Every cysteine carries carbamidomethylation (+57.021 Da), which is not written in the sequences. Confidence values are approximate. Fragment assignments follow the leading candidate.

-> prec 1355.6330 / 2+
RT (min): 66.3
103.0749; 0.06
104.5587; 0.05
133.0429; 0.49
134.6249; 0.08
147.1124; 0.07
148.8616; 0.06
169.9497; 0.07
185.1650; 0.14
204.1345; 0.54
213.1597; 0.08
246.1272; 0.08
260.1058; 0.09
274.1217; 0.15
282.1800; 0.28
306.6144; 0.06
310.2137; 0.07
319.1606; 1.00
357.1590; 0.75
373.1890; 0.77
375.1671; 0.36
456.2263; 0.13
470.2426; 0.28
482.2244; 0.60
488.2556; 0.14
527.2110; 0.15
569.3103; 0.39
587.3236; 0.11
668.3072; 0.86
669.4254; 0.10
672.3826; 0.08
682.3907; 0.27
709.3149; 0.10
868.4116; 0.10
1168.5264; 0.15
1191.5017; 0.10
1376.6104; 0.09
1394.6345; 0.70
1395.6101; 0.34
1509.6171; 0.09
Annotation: y(1) at 147.1124; y(2) at 204.1345; y(3) at 319.1606; y(4) at 482.2244; y(5) at 668.3072; y(7) at 868.4116; y(10) at 1168.5264; y(12) at 1394.6345; b(2) at 213.1597; b(3) at 373.1890; b(5) at 587.3236; y(12)-H2O at 1376.6104; b(5)-H2O at 569.3103; b(6)-H2O at 682.3907; a(2) at 185.1650; CL-CO internal at 246.1272; VC internal at 260.1058; CL internal at 274.1217; CLT-H2O internal at 357.1590; CLT internal at 375.1671; CLTL internal at 488.2556; PEGNE internal at 527.2110; immonium C(cam) at 133.0429
Candidate sequences:
1. LVCLTLATDDVDPEGNESIWYN(deam)GK (90%)
PTMs: deamidation on N22
Calculated monoisotopic mass: 2709.2480 Da
Mass error: +1.3 ppm
Bonds covered: 11 of 23
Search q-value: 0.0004
Protein match: Dimethylglycine dehydrogenase, mitochondrial (DMGDH, Q9UI17)
Location: 772-795
Observed mass: 2709.251 Da
Stretches of unproven order: L1-V2, L4-T5, L6-D12, P13-E14, G15-E17, S18-I19

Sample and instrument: organism=Homo sapiens. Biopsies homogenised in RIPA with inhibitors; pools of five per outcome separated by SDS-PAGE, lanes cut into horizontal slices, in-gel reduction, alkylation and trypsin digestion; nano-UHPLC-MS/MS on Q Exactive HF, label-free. Sample conditions: run type: fraction series; material: kidney cortex biopsy, pooled; fraction: gel slice 08. The proteins underwent trypsin digestion. Measurements were performed with Q Exactive HF as the instrument.